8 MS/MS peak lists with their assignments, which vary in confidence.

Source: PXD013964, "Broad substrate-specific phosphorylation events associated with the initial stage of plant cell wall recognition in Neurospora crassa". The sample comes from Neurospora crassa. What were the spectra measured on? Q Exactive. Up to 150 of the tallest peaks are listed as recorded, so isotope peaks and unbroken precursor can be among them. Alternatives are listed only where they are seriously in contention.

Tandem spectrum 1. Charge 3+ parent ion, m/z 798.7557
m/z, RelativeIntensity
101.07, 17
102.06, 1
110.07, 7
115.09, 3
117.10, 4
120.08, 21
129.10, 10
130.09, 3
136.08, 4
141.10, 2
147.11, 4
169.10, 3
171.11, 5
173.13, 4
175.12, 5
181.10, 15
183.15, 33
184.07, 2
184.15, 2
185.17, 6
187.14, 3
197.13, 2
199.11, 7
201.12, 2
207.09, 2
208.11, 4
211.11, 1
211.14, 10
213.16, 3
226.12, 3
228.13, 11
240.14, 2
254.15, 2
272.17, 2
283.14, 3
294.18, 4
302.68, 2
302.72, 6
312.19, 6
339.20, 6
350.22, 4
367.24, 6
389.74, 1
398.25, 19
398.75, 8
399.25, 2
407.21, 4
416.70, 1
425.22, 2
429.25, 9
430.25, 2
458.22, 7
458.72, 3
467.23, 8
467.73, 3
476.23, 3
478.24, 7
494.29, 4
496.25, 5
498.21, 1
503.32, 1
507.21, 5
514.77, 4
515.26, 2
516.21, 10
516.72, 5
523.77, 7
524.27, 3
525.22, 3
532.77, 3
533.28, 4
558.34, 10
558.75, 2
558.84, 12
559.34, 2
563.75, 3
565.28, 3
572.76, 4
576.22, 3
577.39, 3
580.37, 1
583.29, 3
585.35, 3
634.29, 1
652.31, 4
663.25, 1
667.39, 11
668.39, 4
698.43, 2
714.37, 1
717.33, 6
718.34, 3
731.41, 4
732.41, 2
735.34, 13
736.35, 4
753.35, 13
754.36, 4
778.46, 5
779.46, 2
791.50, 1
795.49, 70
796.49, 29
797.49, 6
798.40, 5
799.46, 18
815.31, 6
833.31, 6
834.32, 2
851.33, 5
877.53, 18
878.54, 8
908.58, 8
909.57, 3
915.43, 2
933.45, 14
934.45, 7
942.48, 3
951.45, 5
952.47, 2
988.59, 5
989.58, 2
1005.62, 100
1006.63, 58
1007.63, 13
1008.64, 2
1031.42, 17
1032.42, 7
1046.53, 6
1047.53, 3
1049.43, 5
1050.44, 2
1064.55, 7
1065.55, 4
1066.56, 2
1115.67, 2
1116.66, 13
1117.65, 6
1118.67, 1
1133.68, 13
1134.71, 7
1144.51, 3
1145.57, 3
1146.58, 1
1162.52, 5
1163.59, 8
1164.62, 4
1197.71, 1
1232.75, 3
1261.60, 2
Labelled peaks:
mz,ion
101.07,Q immonium
110.07,H immonium
129.10,y1-18
130.09,y1-17
147.11,y1
171.11,int. PT-28
173.13,a2
181.10,int. PT-18
183.15,int. PI-28
184.15,int. PI-28 iso1
185.17,int. LV-28
199.11,int. PT
201.12,b2
211.14,int. PI
213.16,int. LV
226.12,int. QP
228.13,int. VQ
283.14,b6-18^2
294.18,int. PTL-18
312.19,int. PTL
339.20,int. QPI
367.24,int. PIR
389.74,y7-17^2
398.25,y7^2
398.75,y7^2 iso1
399.25,y7^2 iso2
407.21,b4-18
425.22,b4
429.25,y4
430.25,y4 iso1
476.23,b10-98^2
478.24,b5-18
496.25,b5
503.32,y9^2
516.21,b10-18^2
516.72,b10-18^2 iso1
525.22,b10^2
532.77,b11-98^2
533.28,b11-98^2 iso1
558.84,y10-17^2
559.34,y10-17^2 iso1
565.28,b6-18
572.76,b11-18^2
577.39,int. PIPIR
583.29,b6
585.35,y5
652.31,b7-18
698.43,y6
735.34,b14-17^2
753.35,b8-98
754.36,b8-98 iso1
778.46,y7-17
779.46,y7-17 iso1
795.49,y7
796.49,y7 iso1
797.49,y7 iso2
833.31,b8-18
834.32,b8-18 iso1
851.33,b8
908.58,y8
909.57,y8 iso1
951.45,b10-98
988.59,y9-17
1005.62,y9
1006.63,y9 iso1
1007.63,y9 iso2
1008.64,y9 iso3
1031.42,b10-18
1032.42,b10-18 iso1
1049.43,b10
1050.44,b10 iso1
1064.55,b11-98
1065.55,b11-98 iso1
1066.56,b11-98 iso2
1116.66,y10-17
1117.65,y10-17 iso1
1118.67,y10-17 iso2
1133.68,y10
1144.51,b11-18
1162.52,b11
1232.75,y11
1261.60,b12
Candidate: SLSHASST[Phospho]PTLVQPIPIRPGQK
Reliability: 45%
Not ruled out: SLSHASS[Phospho]TPTLVQPIPIRPGQK - 30%; SLS[Phospho]HASSTPTLVQPIPIRPGQK - 15%; SLSHAS[Phospho]STPTLVQPIPIRPGQK - 5%
The peaks do not settle the modification site.

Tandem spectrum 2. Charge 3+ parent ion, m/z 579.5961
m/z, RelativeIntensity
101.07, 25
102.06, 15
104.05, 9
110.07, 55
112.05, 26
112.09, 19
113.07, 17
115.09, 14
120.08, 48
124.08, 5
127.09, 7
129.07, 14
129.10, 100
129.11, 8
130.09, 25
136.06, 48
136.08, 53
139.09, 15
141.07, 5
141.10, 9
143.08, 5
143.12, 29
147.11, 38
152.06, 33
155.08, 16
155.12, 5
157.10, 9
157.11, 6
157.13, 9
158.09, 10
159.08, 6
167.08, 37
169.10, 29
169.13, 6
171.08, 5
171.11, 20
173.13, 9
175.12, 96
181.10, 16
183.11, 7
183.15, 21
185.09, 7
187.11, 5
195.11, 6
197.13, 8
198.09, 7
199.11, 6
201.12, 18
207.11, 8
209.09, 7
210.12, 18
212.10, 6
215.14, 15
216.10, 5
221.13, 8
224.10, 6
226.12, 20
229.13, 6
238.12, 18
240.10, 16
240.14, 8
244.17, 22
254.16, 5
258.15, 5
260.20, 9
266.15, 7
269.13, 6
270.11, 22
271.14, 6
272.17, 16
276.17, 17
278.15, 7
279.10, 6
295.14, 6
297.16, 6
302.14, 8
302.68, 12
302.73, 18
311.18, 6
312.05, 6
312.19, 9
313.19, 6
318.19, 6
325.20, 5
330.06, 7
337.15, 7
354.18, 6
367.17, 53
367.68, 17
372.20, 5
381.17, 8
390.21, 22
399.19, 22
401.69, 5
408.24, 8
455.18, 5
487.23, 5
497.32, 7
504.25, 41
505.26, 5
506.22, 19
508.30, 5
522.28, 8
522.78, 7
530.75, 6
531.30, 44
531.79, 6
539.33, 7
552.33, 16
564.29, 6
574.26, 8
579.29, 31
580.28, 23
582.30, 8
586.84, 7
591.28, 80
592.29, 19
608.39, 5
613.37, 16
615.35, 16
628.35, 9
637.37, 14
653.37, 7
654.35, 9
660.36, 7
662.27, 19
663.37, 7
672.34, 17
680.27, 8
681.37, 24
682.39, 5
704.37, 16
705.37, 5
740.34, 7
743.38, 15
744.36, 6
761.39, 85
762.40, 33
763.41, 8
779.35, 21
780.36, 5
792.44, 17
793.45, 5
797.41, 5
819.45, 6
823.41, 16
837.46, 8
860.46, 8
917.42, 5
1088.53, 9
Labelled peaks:
mz,ion
112.09,R-17 immonium
129.11,a1
157.11,y1-18
158.09,y1-17
175.12,y1
198.09,int. GSA-18
216.10,int. GSA
229.13,y2-17
240.14,int. GLS-18
258.15,int. GLS
325.20,b3-98
372.20,y4-18
390.21,y4
487.23,y5-17
504.25,y5
505.26,y5 iso1
506.22,b4-18
574.26,y6-17
591.28,y6
592.29,y6 iso1
680.27,b6-98
704.37,y7
705.37,y7 iso1
743.38,y8-18
744.36,y8-17
761.39,y8
762.40,y8 iso1
763.41,y8 iso2
779.35,b7-98
780.36,b7-98 iso1
860.46,y9
Candidate: RS[Phospho]VTSS[Phospho]VVGLSNGSAR
Reliability: 30%
Not ruled out: RS[Phospho]VTS[Phospho]SVVGLSNGSAR - 25%; RS[Phospho]VT[Phospho]SSVVGLSNGSAR - 25%; RSVTS[Phospho]S[Phospho]VVGLSNGSAR - 10%
The peaks do not settle the modification site.

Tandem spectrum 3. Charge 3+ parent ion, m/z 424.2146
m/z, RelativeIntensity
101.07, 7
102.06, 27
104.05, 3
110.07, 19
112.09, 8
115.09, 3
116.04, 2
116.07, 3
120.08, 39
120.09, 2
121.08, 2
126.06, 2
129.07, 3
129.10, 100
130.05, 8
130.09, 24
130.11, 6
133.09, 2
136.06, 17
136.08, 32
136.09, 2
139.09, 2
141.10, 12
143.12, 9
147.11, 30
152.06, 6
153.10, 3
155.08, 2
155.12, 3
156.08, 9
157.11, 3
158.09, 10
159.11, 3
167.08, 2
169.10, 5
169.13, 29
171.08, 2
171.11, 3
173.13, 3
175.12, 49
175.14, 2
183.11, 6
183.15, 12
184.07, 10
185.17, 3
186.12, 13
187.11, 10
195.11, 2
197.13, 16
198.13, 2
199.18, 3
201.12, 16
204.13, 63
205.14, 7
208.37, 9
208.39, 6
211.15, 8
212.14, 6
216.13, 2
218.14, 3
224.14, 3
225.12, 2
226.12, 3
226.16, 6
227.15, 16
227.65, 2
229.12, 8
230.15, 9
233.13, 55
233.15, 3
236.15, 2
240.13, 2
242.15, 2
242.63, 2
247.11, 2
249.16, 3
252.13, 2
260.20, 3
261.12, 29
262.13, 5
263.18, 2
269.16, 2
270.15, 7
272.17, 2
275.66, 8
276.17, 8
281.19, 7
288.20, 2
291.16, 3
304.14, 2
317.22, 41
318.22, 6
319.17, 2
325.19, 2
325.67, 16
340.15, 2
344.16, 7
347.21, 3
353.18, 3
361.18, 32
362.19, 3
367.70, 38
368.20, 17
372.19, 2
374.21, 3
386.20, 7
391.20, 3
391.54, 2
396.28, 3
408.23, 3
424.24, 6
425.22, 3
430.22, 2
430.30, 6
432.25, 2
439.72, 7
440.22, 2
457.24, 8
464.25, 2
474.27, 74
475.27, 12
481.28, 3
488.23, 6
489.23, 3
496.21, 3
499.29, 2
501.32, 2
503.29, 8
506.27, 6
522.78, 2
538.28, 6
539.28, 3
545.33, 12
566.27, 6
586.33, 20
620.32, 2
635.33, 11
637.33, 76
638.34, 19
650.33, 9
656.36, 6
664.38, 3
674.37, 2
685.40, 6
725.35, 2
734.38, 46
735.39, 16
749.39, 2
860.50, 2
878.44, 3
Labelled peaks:
mz,ion
102.06,E immonium
129.10,y1-18
130.09,y1-17
130.11,y1-18 iso1
147.11,y1
159.11,y3^2
186.12,y2-18
187.11,y2-17
204.13,y2
205.14,y2 iso1
212.14,b2-18
230.15,b2
317.22,y3
318.22,y3 iso1
386.20,b4-98
430.30,y4
499.29,b5-98
545.33,y5
656.36,y6-18
674.37,y6
Candidate: TKS[Phospho]SLEDILGK
Reliability: 50%
Not ruled out: TKSS[Phospho]LEDILGK - 45%
The peaks do not settle the modification site.

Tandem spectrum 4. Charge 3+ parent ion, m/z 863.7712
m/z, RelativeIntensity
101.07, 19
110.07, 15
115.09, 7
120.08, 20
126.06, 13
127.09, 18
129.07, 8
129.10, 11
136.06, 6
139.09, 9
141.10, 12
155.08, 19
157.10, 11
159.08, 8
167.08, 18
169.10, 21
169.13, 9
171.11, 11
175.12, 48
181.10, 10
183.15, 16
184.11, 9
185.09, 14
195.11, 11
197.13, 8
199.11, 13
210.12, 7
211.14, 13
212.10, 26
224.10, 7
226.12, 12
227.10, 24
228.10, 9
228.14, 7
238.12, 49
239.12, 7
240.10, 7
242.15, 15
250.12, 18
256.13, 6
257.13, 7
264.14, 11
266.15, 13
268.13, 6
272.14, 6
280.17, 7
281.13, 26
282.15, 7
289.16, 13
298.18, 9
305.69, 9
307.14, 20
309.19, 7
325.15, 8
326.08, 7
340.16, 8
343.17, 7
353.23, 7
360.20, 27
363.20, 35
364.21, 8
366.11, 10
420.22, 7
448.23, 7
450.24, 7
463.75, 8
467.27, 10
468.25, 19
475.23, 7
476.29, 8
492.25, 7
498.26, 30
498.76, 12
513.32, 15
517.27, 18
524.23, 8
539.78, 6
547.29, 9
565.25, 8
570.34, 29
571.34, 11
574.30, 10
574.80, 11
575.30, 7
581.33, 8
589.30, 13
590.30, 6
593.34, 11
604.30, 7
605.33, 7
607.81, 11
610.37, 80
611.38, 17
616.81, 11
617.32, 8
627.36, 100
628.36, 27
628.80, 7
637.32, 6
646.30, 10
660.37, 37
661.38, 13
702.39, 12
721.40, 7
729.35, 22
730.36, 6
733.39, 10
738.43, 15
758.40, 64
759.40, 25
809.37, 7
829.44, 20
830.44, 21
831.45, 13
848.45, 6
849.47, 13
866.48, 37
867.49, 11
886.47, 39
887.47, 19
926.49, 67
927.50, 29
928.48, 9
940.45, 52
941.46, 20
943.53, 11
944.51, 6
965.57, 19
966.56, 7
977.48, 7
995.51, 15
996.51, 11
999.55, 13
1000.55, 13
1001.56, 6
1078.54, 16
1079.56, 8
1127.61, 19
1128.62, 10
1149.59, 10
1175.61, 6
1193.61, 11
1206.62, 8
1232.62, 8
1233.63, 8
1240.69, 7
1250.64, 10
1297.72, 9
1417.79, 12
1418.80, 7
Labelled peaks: -
Candidate: no confident match

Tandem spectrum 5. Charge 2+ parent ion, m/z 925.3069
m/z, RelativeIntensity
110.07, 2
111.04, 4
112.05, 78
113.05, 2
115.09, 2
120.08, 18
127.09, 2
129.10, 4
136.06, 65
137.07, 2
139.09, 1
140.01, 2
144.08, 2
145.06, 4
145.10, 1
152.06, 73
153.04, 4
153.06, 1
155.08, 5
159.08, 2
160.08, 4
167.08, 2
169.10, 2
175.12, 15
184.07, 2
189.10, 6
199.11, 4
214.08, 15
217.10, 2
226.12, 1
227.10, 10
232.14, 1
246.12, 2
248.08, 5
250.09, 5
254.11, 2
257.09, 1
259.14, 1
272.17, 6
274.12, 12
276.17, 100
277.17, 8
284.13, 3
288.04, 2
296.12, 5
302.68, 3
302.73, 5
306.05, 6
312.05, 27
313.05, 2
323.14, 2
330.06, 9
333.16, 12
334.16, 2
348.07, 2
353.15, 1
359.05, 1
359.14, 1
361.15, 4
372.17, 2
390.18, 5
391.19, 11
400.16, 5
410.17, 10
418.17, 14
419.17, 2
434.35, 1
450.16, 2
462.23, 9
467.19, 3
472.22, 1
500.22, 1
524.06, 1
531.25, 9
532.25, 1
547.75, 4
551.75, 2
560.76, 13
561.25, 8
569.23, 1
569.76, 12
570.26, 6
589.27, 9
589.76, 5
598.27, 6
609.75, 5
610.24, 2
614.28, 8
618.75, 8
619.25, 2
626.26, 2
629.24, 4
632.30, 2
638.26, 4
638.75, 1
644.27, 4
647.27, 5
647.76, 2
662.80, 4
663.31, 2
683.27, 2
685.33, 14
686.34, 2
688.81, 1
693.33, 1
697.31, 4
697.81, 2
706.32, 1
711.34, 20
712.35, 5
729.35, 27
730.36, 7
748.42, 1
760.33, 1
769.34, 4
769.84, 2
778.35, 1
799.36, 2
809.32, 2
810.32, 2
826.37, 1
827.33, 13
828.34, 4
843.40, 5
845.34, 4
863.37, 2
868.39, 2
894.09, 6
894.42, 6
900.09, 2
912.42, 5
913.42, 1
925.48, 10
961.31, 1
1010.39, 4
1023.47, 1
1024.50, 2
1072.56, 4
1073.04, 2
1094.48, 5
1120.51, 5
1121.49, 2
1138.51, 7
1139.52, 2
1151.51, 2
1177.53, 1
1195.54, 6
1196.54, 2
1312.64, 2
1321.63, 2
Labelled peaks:
mz,ion
120.08,F immonium
145.06,b2
175.12,y1
214.08,b3-98
259.14,y2-17
276.17,y2
277.17,y2 iso1
284.13,int. GPE
361.15,b4-98
391.19,y3
418.17,b5-98
419.17,b5-98 iso1
462.23,y4
531.25,y5-98
532.25,y5-98 iso1
618.75,y11-98^2
619.25,y11-98^2 iso1
629.24,y5
632.30,y6-98
644.27,b7-98
647.27,y12-98^2
647.76,y12-98^2 iso1
729.35,y7-98
730.36,y7-98 iso1
809.32,y7-18
827.33,y7
828.34,y7 iso1
843.40,y8-98
1010.39,y9-98
Candidate: SGS[Phospho]FGPES[Phospho]NPTS[Phospho]ADTR
Reliability: 90%
Not ruled out: S[Phospho]GSFGPES[Phospho]NPTS[Phospho]ADTR - 10%
The peaks do not settle the modification site.
Elemental formula: C65H103N20O37P3; Matched intensity: 31%; Bond coverage: 7 of 15; Order taken from the database: S1-G2, S3-N9, P10-T11

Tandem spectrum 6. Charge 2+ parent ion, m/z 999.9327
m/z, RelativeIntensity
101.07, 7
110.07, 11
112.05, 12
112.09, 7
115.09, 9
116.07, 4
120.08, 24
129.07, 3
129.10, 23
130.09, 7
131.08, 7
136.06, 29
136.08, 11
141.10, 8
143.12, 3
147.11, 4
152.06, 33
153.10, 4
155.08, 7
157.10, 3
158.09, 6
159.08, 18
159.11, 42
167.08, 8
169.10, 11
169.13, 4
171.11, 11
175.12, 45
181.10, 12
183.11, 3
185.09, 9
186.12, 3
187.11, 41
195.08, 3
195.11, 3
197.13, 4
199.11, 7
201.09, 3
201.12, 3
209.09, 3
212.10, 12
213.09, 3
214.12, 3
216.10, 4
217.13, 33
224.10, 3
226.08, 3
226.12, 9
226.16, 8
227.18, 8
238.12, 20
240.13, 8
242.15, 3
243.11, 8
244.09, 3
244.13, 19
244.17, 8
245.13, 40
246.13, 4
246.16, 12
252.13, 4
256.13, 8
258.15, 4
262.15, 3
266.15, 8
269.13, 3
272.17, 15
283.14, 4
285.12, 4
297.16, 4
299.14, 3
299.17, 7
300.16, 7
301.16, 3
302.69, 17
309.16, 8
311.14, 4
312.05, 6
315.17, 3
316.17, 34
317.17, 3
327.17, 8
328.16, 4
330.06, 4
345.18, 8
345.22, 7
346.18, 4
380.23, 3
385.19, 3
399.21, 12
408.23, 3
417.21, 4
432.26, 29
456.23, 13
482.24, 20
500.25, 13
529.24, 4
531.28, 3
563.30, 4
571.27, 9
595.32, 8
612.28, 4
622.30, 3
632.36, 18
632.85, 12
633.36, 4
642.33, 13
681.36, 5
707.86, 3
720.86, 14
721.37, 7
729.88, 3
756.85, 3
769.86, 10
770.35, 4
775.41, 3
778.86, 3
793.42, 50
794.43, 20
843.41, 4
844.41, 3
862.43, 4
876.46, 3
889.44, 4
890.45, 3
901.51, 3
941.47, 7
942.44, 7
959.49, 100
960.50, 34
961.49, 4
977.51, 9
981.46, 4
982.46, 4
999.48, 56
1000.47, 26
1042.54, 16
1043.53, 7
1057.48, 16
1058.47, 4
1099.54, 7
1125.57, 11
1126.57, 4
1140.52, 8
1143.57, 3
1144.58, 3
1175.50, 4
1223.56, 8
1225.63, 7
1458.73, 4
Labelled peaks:
mz,ion
112.09,R-17 immonium
120.08,F immonium
129.10,int. VG-28
131.08,int. GT-28
136.08,Y immonium
143.12,int. VA-28
157.10,int. VG
158.09,y1-17
159.08,int. GT
159.11,a2
169.10,b2-18
171.11,int. VA
175.12,y1
181.10,int. TP-18
187.11,b2
199.11,int. TP
217.13,int. PF-28
226.12,b3-18
238.12,int. GTP-18
240.13,int. VGT-18
244.13,b3
245.13,int. PF
246.13,int. PF iso1
246.16,y2
256.13,int. GTP
258.15,int. VGT
316.17,int. PFA
317.17,int. PFA iso1
327.17,b4-18
328.16,int. TPF-18
345.18,b4
345.22,y3
346.18,int. TPF
417.21,int. TPFA
432.26,y4
529.24,y9^2
595.32,y5
642.33,b7-18
775.41,y7-18
778.86,y14-98^2
793.42,y7
794.43,y7 iso1
862.43,y8-98
941.47,b10-98
959.49,y9-98
960.50,y9-98 iso1
961.49,y9-98 iso2
1057.48,y9
1058.47,y9 iso1
1140.52,y10-98
Candidate: SVGTPFATT[Phospho]PS[Phospho]PTYSVAR
Reliability: 85%
Not ruled out: SVGTPFAT[Phospho]TPS[Phospho]PTYSVAR - 10%
The peaks do not settle the modification site.
Elemental formula: C82H129N21O33P2; Matched intensity: 53%; Bond coverage: 10 of 17; Order taken from the database: S1-V2, P5-T9, P10-S11, P12-T13

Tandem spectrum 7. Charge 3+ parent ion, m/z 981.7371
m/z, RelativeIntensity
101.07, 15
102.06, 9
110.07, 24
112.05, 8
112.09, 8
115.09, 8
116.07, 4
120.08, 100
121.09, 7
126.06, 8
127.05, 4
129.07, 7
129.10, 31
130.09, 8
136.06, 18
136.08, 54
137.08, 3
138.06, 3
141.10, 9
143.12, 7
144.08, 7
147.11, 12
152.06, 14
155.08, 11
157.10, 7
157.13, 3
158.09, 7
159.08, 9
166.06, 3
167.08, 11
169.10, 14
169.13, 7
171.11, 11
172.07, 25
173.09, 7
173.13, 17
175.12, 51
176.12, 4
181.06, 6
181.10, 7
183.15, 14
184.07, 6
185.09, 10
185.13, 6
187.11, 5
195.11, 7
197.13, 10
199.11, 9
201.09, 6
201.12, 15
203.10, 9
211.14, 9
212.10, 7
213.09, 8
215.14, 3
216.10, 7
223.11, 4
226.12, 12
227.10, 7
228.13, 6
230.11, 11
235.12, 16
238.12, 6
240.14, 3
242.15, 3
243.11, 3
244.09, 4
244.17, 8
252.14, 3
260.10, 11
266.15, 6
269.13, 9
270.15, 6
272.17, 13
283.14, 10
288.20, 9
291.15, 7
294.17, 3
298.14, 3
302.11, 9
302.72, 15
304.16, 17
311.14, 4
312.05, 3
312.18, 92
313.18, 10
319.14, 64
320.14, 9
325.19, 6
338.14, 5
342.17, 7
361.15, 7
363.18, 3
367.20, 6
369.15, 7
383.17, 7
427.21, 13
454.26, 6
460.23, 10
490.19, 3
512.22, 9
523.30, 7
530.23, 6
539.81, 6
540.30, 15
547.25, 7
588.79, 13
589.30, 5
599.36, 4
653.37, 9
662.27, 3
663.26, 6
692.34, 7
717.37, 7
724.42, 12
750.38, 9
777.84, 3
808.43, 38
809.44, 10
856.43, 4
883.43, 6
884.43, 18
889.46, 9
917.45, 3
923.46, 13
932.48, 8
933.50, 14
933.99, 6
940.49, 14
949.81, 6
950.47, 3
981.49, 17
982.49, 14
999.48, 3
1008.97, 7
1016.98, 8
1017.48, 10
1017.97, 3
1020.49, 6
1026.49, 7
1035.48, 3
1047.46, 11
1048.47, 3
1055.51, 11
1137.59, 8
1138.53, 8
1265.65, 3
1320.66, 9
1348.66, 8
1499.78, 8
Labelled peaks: -
Candidate: no reliable match

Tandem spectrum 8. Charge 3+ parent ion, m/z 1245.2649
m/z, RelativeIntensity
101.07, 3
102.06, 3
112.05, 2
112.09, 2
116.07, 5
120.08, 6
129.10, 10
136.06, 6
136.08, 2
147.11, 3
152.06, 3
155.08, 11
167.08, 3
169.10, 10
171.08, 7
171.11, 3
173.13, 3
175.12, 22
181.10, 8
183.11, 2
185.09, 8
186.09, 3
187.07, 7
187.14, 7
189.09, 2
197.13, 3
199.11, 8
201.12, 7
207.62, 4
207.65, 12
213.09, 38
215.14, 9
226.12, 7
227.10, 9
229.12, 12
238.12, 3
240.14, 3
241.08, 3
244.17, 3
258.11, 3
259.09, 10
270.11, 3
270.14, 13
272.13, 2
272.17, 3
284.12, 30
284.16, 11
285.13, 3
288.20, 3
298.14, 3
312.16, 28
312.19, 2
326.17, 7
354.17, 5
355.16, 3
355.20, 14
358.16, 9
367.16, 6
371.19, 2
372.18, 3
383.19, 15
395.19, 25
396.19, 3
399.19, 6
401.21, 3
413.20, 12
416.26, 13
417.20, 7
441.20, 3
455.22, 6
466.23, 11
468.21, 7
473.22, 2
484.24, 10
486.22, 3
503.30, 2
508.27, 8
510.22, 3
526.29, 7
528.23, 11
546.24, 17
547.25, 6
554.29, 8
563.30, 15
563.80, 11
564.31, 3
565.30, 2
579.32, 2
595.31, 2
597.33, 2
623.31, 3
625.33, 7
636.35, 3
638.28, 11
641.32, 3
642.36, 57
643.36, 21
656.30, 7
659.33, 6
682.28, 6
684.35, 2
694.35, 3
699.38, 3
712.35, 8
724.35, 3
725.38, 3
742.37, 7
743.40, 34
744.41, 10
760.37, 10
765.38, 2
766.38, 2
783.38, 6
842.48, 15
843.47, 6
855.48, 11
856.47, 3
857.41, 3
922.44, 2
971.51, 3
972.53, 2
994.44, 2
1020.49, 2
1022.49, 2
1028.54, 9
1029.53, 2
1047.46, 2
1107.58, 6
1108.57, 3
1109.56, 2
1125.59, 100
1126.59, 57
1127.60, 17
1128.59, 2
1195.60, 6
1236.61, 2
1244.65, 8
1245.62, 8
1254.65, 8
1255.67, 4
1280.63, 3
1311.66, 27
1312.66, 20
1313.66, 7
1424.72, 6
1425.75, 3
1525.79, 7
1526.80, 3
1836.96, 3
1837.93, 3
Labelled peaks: -
Candidate: none found